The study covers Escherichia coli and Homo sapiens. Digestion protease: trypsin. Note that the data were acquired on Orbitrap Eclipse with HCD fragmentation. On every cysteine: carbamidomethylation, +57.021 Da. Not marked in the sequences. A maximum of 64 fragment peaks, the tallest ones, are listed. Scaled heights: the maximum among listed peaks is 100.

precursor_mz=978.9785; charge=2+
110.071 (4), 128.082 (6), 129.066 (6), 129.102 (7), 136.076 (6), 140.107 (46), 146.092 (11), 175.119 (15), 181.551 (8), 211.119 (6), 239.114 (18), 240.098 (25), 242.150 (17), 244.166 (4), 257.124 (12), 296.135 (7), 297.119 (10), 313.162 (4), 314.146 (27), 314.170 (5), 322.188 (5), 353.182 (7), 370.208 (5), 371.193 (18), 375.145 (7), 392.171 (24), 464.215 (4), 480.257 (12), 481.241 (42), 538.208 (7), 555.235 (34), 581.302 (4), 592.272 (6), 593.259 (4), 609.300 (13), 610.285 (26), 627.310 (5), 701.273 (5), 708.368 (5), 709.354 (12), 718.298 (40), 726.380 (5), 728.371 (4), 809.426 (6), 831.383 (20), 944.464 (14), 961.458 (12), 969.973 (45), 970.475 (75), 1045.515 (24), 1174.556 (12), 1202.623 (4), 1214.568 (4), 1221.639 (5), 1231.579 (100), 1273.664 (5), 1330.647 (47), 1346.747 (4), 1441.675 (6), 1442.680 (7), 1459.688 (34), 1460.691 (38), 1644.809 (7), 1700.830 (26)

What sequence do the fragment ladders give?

The precursor appears at m/z 978.9785 with charge 2+; its neutral mass is 1955.942 Da.

The y ladder begins at 19.018 (water plus a proton) and is read from the C-terminus:
y1 175.119: +156.101 = R
y3 392.171: +217.052 = a gap that fits C(+57.02) + G (order open)
y4 555.235: +163.064 = Y
y5 718.298: +163.063 = Y
y6 831.383: +113.085 = L/I
y7 944.464: +113.081 = L/I
y8 1045.515: +101.051 = T
y9 1174.556: +129.041 = E
y10 1231.579: +57.023 = G
y11 1330.647: +99.068 = V
y12 1459.688: +129.041 = E
y14 1700.830: +241.142 = a gap that fits L/I + Q (order open)
End of the y ladder to MH+: 256.12 = a mass that would fit Q + Q

The b series goes from the N-terminus, and its starting value is a proton (1.007):
b2 257.124: +256.117 = a mass that would fit Q + Q
b3 314.146: +57.022 = G
b 627.310: +313.164 = an unread stretch
b 726.380: +99.070 = V

b 314.146 plus y 1459.688 differs from the neutral mass plus two protons by 184.12 = a gap that fits A + L/I (order open)

Together the steps give [gap 256.117]G[gap 184.12]EVGETLLYY[gap 217.052]R, with each open stretch written as its mass. L stands for leucine or isoleucine, which have the same mass.

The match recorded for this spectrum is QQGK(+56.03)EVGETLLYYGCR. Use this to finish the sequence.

The gap of 256.117 is QQ, calculated 256.117.
The gap of 184.12 is K(+56.03), calculated 184.121.
The gap of 217.052 is GC(+57.02), calculated 217.052.
Peptide mass: 1955.941 Da (calculated).

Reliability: probable
Annotation:
175.12  y1
392.17  y3
555.24  y4
718.30  y5
831.38  y6
944.46  y7
1045.52  y8
1174.56  y9
1231.58  y10
1330.65  y11
1459.69  y12
1700.83  y14
257.12  b2
314.15  b3
627.31  b5
726.38  b6
375.15  y3-NH3
538.21  y4-NH3
701.27  y5-NH3
1441.68  y12-H2O
239.11  b2-H2O
240.10  b2-NH3
296.14  b3-H2O
297.12  b3-NH3
480.26  b4-H2O
481.24  b4-NH3
609.30  b5-H2O
610.29  b5-NH3
708.37  b6-H2O
709.35  b6-NH3
1221.64  b11-H2O
969.97  precursor-H2O 2+
242.15  internal GK(+56.03)
314.17  internal K(+56.03)E
353.18  internal GK(+56.03)E-H2O
370.21  internal QGK(+56.03)
371.19  internal GK(+56.03)E
136.08  immonium Y
970.48  precursor-H2O 2+ isotope
1442.68  y12-H2O isotope
1460.69  y12 isotope